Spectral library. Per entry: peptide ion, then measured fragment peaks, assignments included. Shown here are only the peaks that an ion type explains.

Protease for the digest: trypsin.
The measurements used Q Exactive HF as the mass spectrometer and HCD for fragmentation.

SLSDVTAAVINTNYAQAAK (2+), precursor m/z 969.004
BEGIN PEAKS
130.086, 8.2 y1-NH3;
147.113, 8.1 y1;
173.128, 24.5 a2;
201.123, 34.4 b2;
289.186, 8.5 y3;
316.148, 7.6 internal-LSD;
385.172, 34.7 b4-H2O;
403.183, 45.1 b4;
417.241, 11.3 y4;
484.240, 23.2 b5-H2O;
488.281, 12.5 y5;
502.251, 11.7 b5;
585.287, 15.2 b6-H2O;
651.350, 7.2 y6;
656.322, 23.9 b7-H2O;
674.334, 9.1 b7;
727.358, 42.1 b8-H2O;
745.374, 23.7 b8;
765.397, 11.2 y7;
826.428, 13.2 b9-H2O;
866.439, 13.2 y8;
980.476, 60.0 y9;
1093.558, 100.0 y10;
1192.633, 61.6 y11;
1263.666, 72.1 y12;
1334.694, 38.0 y13;
1435.766, 43.8 y14
END PEAKS
How sure: 0.99

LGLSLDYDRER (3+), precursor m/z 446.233
BEGIN PEAKS
136.075, 1.8 Imm-Y;
143.118, 17.6 a2;
171.113, 15.6 b2;
173.128, 8.0 internal-LS-CO;
175.119, 11.3 y1;
201.123, 3.9 internal-LS;
230.635, 10.4 y3²⁺;
240.133, 2.0 internal-GLS-H2O;
258.145, 6.7 internal-GLS;
284.195, 2.3 b3;
288.148, 2.1 y4²⁺;
304.162, 1.8 y2;
369.680, 27.7 y5²⁺;
427.196, 2.5 y6²⁺;
460.261, 8.4 y3;
483.735, 10.1 y7²⁺;
527.252, 47.2 y8²⁺;
583.794, 34.0 y9²⁺;
603.299, 3.6 y10-H2O²⁺;
612.304, 100.0 y10²⁺;
836.355, 6.6 y6-NH3;
949.434, 2.2 y7-NH3;
1036.479, 2.7 y8-NH3
END PEAKS
How sure: 0.99

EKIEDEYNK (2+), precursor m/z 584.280
BEGIN PEAKS
129.102, 100.0 y1-H2O;
130.087, 7.4 y1-NH3;
136.076, 9.4 Imm-Y;
147.113, 15.2 y1;
240.134, 82.5 b2-H2O;
244.130, 7.3 y2-NH3;
245.078, 2.2 internal-ED;
258.145, 10.0 b2;
261.155, 20.9 y2;
353.218, 20.5 b3-H2O;
371.229, 16.4 b3;
424.217, 15.6 y3;
482.259, 6.9 b4-H2O;
500.272, 2.2 b4;
511.247, 2.1 y8-NH3²⁺;
519.756, 11.8 y8²⁺;
535.248, 2.8 y4-H2O;
553.263, 15.8 y4;
575.273, 36.6 p-H2O²⁺;
597.288, 2.6 b5-H2O;
615.304, 2.3 b5;
668.289, 24.1 y5;
779.319, 3.8 y6-H2O;
797.331, 43.0 y6;
910.415, 66.1 y7
END PEAKS
How sure: 0.99

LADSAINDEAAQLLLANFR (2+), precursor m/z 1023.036
BEGIN PEAKS
387.190, 21.4 b4;
436.228, 19.8 y3;
440.210, 20.4 b5-H2O;
458.223, 32.7 b5;
507.267, 77.2 y4;
620.351, 66.4 y5;
733.437, 33.5 y6;
1116.667, 28.5 y10;
1245.702, 16.8 y11;
1360.721, 24.1 y12;
1474.754, 100.0 y13;
1587.840, 20.1 y14
END PEAKS
How sure: 0.99